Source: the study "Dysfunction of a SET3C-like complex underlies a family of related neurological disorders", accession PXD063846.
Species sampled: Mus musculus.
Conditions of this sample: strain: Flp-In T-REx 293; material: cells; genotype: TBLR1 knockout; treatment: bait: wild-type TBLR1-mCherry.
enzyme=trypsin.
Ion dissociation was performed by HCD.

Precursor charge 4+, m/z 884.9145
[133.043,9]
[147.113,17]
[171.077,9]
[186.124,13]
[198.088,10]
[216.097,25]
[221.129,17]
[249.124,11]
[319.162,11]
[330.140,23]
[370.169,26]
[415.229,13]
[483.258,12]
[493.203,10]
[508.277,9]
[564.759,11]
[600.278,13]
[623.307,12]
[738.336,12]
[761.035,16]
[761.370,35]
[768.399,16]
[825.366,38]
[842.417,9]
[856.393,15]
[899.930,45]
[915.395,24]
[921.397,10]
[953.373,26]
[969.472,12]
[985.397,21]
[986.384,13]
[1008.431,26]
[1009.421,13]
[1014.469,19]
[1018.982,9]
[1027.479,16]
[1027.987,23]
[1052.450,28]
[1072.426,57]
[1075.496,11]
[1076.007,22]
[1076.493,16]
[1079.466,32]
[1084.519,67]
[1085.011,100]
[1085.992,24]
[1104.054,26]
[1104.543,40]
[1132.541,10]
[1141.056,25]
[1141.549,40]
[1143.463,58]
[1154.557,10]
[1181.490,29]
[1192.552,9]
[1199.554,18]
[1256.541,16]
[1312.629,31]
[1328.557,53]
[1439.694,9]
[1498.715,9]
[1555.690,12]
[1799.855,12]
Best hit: TFQGHTNEVNAIK[Carbamidomethyl]WDPTGNLLASC[Carbamidomethyl]SDDM[Oxidation]TLK
Match confidence: 70%
Neutral mass: 3535.629 Da
Labelled peaks: 133.043 -> Imm-C(cam), 147.113 -> y1, 198.088 -> TN-H2O internal, 216.097 -> TN internal, 221.129 -> a2, 249.124 -> b2, 370.169 -> PTGN internal, 483.258 -> PTGNL internal, 493.203 -> y8++, 508.277 -> y4, 564.759 -> b10++, 600.278 -> b11++, 623.307 -> y5, 738.336 -> y6, 761.035 -> b20+++, 761.370 -> y7-CH4SO, 825.366 -> y7, 842.417 -> b14++, 899.930 -> b15++, 915.395 -> b8, 921.397 -> y8-CH4SO, 985.397 -> y8, 1008.431 -> y9-CH4SO, 1014.469 -> b9, 1018.982 -> b18-NH3++, 1027.479 -> b18++, 1027.987 -> b18++ isotope, 1072.426 -> y9, 1075.496 -> b19-H2O++, 1076.007 -> b19-NH3++, 1079.466 -> y10-CH4SO, 1084.519 -> b19++, 1085.011 -> b19++ isotope, 1132.541 -> b20-NH3++, 1141.056 -> b20++, 1141.549 -> b20++ isotope, 1143.463 -> y10, 1192.552 -> y11-CH4SO, 1199.554 -> b11, 1256.541 -> y11, 1312.629 -> b12